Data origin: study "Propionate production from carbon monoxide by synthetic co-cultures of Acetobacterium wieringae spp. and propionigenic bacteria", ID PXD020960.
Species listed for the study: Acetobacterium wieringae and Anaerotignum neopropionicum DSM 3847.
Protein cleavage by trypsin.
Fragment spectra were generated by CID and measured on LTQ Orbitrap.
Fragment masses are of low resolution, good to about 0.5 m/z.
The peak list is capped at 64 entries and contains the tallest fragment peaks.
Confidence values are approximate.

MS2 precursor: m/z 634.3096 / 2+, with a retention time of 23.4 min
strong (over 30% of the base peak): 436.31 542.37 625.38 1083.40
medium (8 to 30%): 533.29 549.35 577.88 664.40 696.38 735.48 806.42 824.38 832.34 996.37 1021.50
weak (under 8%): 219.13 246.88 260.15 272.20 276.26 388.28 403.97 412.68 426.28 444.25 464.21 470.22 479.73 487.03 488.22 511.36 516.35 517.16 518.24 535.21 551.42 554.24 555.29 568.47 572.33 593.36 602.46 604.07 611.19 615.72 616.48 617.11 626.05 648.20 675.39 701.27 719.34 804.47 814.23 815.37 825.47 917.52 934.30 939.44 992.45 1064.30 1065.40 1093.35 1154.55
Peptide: IASGDQFIC[+57.0215]TR (99%)
Mods: carbamidomethylation on C9 | Molecular formula: C53H86N16O18S | Calculated monoisotopic mass: 1266.6027 Da | Bonds covered: 9 of 10 | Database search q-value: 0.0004 | From protein: adenosylhomocysteine nucleosidase (mtnN, A0A136WBE5) | Residues: 149-159 | Residues whose order the peaks leave open: T10-R11
Peak annotations:
276.26: y2
436.31: y3
549.35: y4
696.38: y5
824.38: y6
412.68: y6++
939.44: y7
470.22: y7++
996.37: y8
1083.40: y9
542.37: y9++
1154.55: y10
577.88: y10++
272.20: b3
444.25: b5
572.33: b6
719.34: b7
832.34: b8
992.45: b9
806.42: y6-H2O
533.29: y9-H2O++
426.28: b5-H2O
554.24: b6-H2O
701.27: b7-H2O
804.47: a8
625.38: parent-H2O++
825.47: y6 iso1